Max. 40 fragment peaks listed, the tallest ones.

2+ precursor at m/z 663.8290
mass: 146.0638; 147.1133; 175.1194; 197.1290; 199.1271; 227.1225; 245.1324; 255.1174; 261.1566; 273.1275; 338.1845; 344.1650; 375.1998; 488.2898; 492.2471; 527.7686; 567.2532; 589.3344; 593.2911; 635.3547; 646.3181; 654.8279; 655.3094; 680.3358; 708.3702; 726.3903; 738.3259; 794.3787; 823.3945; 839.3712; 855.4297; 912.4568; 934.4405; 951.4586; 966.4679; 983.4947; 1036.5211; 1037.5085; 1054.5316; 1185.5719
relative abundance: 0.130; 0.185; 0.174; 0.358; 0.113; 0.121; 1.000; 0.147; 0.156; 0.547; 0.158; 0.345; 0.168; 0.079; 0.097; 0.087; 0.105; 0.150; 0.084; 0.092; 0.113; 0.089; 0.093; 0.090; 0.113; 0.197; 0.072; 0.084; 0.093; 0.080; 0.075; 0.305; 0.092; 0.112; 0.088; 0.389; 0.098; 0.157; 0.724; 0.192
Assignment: (+42.01)-VMAAGEHTINNK
How sure: probable
Mods: acetylation on the N-terminus
Molecular formula: C55H91N17O19S
Monoisotopic mass: 1325.6398 Da
Precursor error: +2.8 ppm
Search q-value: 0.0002
Residues the ladder does not order: none
Peak labels: y1 at 147.1133 | y2 at 261.1566 | y3 at 375.1998 | y5 at 589.3344 | y6 at 726.3903 | y7 at 855.4297 | y8 at 912.4568 | y9 at 983.4947 | y9²⁺ at 492.2471 | y10 at 1054.5316 | y10²⁺ at 527.7686 | y11 at 1185.5719 | y11²⁺ at 593.2911 | b2 at 273.1275 | b3 at 344.1650 | b7 at 738.3259 | b8 at 839.3712 | y9-NH3 at 966.4679 | y10-H2O at 1036.5211 | y10-NH3 at 1037.5085 | b2-H2O at 255.1174 | b9-H2O at 934.4405 | a2 at 245.1324 | precursor-H2O²⁺ at 654.8279 | precursor-NH3²⁺ at 655.3094

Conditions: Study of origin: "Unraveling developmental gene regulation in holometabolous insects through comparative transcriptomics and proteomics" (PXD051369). The sample under study is from Bombyx mori. Sample conditions: material: whole animal; time: pupa, day 3 post-pupation; stage: pupa. The protein sample was treated with trypsin for digestion. Which instrument and fragmentation? Orbitrap Exploris 480 and HCD.